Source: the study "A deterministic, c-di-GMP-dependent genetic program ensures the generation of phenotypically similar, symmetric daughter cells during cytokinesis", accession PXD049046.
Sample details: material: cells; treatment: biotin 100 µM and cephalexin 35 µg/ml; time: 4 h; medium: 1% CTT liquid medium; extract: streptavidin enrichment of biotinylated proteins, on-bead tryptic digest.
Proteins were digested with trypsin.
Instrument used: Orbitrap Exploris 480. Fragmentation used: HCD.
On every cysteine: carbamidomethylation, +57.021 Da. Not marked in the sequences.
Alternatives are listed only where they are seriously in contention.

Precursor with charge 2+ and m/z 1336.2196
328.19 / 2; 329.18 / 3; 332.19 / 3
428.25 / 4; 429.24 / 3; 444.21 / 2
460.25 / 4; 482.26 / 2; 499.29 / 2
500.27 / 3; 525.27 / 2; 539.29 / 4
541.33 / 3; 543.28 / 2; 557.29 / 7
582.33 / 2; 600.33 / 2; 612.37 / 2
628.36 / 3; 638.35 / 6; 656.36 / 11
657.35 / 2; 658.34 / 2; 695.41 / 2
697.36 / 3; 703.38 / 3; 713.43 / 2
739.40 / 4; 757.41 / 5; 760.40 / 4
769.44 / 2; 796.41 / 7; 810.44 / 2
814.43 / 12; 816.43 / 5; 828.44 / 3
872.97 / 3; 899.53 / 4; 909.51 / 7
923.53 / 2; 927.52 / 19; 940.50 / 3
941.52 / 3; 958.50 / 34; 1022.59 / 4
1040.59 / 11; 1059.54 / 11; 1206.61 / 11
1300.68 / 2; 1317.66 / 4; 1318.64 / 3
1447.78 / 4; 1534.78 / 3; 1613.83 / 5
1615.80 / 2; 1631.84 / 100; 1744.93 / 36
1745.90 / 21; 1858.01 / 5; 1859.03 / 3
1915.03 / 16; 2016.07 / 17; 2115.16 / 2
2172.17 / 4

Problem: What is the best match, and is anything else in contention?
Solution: LDVTAGVTGILPSLQFTPTGGSVQGQK
Match confidence: high

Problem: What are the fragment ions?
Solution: 328.19 b3; 329.18 int(SLQ); 332.19 y3; 429.24 b4; 460.25 y4; 482.26 b5-H2O; 500.27 b5; 539.29 b6-H2O; 557.29 b6; 628.36 a7; 638.35 b7-H2O; 656.36 b7; 703.38 y7; 739.40 b8-H2O; 757.41 b8; 760.40 y8; 796.41 b9-H2O; 814.43 b9; 816.43 y16 2+; 872.97 y17 2+; 909.51 b10-H2O; 927.52 b10; 940.50 y10-H2O; 958.50 y10; 1022.59 b11-H2O; 1040.59 b11; 1059.54 y11; 1206.61 y12; 1317.66 y13-NH3; 1447.78 y14; 1534.78 y15; 1613.83 y16-H2O; 1631.84 y16; 1744.93 y17; 1858.01 y18; 1915.03 y19; 2016.07 y20; 2115.16 y21; 2172.17 y22